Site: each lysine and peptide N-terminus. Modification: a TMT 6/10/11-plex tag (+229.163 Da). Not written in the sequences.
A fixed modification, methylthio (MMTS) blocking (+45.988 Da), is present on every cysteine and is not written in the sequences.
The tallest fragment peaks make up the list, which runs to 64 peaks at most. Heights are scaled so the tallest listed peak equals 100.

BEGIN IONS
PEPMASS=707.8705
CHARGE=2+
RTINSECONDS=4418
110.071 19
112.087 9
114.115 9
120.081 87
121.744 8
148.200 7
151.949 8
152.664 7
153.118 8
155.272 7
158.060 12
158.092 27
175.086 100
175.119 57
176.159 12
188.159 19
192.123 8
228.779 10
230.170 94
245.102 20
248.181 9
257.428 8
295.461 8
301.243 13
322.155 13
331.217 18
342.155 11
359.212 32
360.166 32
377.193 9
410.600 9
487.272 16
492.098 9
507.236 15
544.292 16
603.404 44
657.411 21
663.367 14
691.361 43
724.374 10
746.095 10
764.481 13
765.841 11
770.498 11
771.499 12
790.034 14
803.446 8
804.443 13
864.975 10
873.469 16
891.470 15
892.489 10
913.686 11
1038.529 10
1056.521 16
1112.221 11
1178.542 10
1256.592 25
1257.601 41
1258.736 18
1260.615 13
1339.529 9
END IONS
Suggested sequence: EQGFLSFW(ox)R (0.90)
Chemical formula: C64[13C]4H96N15[15N]O17; Intensity explained: 46%; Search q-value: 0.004; Order not fixed by the main ion series: none
Peak identities: 230.170 is cleaved tag, 120.081 is imm F, 175.119 is y1+, 691.361 is b4+, 359.212 is b1+, 360.166 is y2-NH3+, 158.092 is y1-NH3+, 331.217 is a1+, 1056.521 is y8+, 873.469 is b6-H2O+, 487.272 is b2+, 544.292 is b3+, 507.236 is y3-NH3+, 891.470 is b6+, 663.367 is a4+, 804.443 is b5+, 724.374 is y5+, 377.193 is y2+, 112.087 is imm R-NH3

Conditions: Sample origin: Oryctolagus cuniculus. The study tests whether microflow LC-MS/MS can replace nanoflow LC-MS/MS for deep TMT-based proteomics, applied to rabbit left ventricular myocardium from severe daunorubicin-induced cardiomyopathy. Three daunorubicin-treated and three saline control rabbits were TMT-labelled, pooled, and analysed after 1D or 2D (high-pH fractionation) separation. Experimental condition: strain: New Zealand White; material: left ventricular myocardium; tmt channels: daunorubicin-treated and saline control, 3 animals each. Protease for the digest: trypsin. Spectra were recorded on Q Exactive using HCD fragmentation.